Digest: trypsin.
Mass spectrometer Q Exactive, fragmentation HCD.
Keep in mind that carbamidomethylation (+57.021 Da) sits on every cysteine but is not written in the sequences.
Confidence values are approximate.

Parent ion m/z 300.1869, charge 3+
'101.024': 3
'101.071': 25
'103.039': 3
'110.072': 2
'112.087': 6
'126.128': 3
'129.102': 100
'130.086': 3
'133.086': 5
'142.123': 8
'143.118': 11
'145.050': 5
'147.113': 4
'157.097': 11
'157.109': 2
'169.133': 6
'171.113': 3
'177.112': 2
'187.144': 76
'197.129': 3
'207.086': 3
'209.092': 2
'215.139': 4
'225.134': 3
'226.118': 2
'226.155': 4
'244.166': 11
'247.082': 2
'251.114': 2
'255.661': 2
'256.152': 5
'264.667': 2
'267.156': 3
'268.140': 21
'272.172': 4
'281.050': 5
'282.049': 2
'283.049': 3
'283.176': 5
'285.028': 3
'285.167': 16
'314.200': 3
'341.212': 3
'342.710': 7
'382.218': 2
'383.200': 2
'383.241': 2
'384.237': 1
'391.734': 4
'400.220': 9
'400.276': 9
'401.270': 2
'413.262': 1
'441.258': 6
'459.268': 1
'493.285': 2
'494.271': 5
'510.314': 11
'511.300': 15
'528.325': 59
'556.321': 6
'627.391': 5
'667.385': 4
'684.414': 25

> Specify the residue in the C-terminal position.
K = lysine.

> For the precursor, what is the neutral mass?
897.539 Da, which is the difference m/z − 1.00728 multiplied by 3.

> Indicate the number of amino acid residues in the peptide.
Residue count: 8.

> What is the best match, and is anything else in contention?
TLGVQRPK, probability 99%

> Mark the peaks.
{"imm. Q": 101.071, "imm. R-17": 112.087, "y1-18": 129.102, "y1-17": 130.086, "y1": 147.113, "a2": 187.144, "b2-18": 197.129, "b2": 215.139, "y2-18": 226.155, "y2": 244.166, "y4-17^2": 256.152, "y4^2": 264.667, "y5^2": 314.200, "y6^2": 342.710, "int. QRP": 382.218, "y3-17": 383.241, "int. VQR": 384.237, "int. GVQR": 441.258, "y4-18": 510.314, "y4-17": 511.300, "y4": 528.325, "y5": 627.391, "y6-17": 667.385, "y6": 684.414}

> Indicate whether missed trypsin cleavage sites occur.
None were missed.

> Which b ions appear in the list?
b2.

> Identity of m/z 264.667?
What appears at m/z 264.667 is y4^2, namely the last 4 residues (QRPK), charge 2+.

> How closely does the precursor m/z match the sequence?
Theory gives m/z 300.1871; the error is then -0.8 ppm.